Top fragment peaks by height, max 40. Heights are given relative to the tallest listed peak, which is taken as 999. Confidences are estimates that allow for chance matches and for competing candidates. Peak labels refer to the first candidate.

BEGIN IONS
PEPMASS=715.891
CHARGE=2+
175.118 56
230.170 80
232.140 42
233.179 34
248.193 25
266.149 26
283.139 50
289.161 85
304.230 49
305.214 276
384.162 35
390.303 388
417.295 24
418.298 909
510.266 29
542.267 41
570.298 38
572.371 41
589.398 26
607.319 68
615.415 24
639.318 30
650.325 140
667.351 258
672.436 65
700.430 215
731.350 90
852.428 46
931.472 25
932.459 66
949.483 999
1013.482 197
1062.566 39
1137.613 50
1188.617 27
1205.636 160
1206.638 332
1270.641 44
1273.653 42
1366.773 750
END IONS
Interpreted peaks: y1 (175.118) | y2 (232.140) | y7 (731.350) | y10 (1013.482) | b1 (418.298) | b3 (572.371) | b4 (700.430) | y6-CH4SO (570.298) | y7-CH4SO (667.351) | y9-CH4SO (852.428) | y10-CH4SO (949.483) | a1 (390.303) | a4 (672.436) | PPA internal (266.149) | PGQ internal (283.139) | tag ion (305.214)
Match: [+304.2071]-LPGQPPASM[+15.9949]GR
Confidence in the match: 99%
Mods: a TMTpro tag on the N-terminus and oxidation on M9; Formula: C55[13C]7H104N16[15N]2O18S; Backbone bonds with an ion: 5 of 10; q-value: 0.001; Protein match: Rab GDP dissociation inhibitor beta (Gdi2, Q61598); Location: 58-68; Protein's organism: Mus musculus

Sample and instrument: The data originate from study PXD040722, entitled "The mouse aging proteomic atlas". Sample species: Mus musculus. Digestion enzyme: trypsin. The spectra were recorded on Orbitrap Fusion Lumos.